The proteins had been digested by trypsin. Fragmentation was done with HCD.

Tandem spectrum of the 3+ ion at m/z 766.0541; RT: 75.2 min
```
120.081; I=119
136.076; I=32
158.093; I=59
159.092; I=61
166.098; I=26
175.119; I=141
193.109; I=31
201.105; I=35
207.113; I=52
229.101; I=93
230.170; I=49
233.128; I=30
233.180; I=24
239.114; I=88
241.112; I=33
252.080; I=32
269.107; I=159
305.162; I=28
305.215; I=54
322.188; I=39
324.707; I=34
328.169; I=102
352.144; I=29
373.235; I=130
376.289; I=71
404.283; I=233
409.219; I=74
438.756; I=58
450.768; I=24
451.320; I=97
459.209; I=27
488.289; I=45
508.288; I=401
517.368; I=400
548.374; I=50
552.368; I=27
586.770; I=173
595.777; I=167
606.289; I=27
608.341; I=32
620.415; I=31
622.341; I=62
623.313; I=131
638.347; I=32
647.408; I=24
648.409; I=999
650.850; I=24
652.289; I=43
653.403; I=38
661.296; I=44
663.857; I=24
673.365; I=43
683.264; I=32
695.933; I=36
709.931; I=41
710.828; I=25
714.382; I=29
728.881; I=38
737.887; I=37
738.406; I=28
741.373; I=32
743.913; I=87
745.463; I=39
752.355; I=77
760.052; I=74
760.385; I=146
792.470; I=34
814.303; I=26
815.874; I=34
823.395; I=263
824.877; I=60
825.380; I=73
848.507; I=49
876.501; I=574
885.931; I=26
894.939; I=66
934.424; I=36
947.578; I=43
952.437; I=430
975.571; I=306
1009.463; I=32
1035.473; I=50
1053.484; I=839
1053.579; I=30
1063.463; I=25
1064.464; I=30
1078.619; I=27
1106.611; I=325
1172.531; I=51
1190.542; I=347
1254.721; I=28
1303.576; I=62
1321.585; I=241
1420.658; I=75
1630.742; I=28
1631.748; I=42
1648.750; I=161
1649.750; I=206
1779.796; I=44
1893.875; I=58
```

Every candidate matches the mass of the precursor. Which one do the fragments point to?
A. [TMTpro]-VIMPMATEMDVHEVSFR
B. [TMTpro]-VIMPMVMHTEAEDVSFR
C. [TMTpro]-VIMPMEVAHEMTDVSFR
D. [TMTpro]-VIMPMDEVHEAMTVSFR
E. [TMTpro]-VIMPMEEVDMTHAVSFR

Candidate B: [TMTpro]-VIMPMVMHTEAEDVSFR.

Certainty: 99%
Peak annotations:
120.08: imm(F)
158.09: y1-NH3
175.12: y1
201.11: internal MP-CO
229.10: internal MP
239.11: internal HT
241.11: internal MH-CO
269.11: internal MH
305.16: y2-NH3
305.22: tag ion
322.19: y2
328.17: internal PMV
376.29: a1
404.28: b1
409.22: y3
459.21: internal MPMV
508.29: y4
517.37: b2
586.77: y10-H2O(2+)
595.78: y10(2+)
606.29: y5-NH3
620.42: a3
622.34: b8(2+)
623.31: y5
648.41: b3
652.29: y11-H2O(2+)
661.30: y11(2+)
663.86: b9-H2O(2+)
710.83: y12(2+)
745.46: b4
752.36: y6
760.05: precursor-H2O(3+)
760.39: precursor-NH3(3+)
815.87: y14-H2O(2+)
823.40: y7
824.88: y14(2+)
825.38: y14(2+)+i
848.51: a5
876.50: b5
885.93: b13-H2O(2+)
894.94: b13(2+)
934.42: y8-H2O
947.58: a6
952.44: y8
975.57: b6
1035.47: y9-H2O
1053.48: y9
1078.62: a7
1106.61: b7
1172.53: y10-H2O
1190.54: y10
1303.58: y11-H2O
1321.59: y11
1420.66: y12
1630.74: y14-H2O
1631.75: y14-H2O+i
1648.75: y14
1649.75: y14+i
1779.80: y15